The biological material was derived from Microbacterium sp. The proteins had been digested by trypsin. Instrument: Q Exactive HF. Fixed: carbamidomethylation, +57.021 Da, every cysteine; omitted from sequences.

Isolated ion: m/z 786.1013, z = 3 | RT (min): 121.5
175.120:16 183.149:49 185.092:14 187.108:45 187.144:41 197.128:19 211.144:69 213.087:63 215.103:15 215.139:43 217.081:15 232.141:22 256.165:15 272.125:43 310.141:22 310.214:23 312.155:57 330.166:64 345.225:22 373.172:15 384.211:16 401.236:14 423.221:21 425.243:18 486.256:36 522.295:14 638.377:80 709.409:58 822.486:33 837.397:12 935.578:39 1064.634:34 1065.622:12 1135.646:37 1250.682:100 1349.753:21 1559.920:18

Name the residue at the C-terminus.
R, arginine.

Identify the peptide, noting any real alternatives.
LTDVGVPDPLVDAELLAGHVLGR
Confidence in the match: confident
Alternatives: none in contention

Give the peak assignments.
- 1250.682: y12
- 638.377: y6
- 211.144: internal PL
- 330.166: b3
- 213.087: internal PD
- 709.409: y7
- 312.155: b3-H2O
- 183.149: internal PL-CO
- 187.108: internal DV-CO
- 272.125: internal DVG
- 215.139: b2
- 187.144: a2
- 935.578: y9
- 1135.646: y11
- 486.256: b5
- 1064.634: y10
- 822.486: y8
- 310.214: internal PLV
- 232.141: y2
- 345.225: y3
- 310.141: internal PDP
- 423.221: internal PDPL
- 1349.753: y13
- 197.128: b2-H2O
- 175.120: y1
- 256.165: internal VGV
- 373.172: internal TDVG
- 215.103: internal DV
- 217.081: internal TD
- 522.295: internal PDPLV
- 185.092: internal PD-CO

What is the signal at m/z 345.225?
The peak at m/z 345.225 belongs to y3, i.e. the last 3 residues (LGR), charge 1+.

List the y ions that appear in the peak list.
y1, y2, y3, y6, y7, y8, y9, y10, y11, y12 and y13.

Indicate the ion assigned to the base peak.
That peak, m/z 1250.682, is y12: the last 12 residues (DAELLAGHVLGR), charge 1+.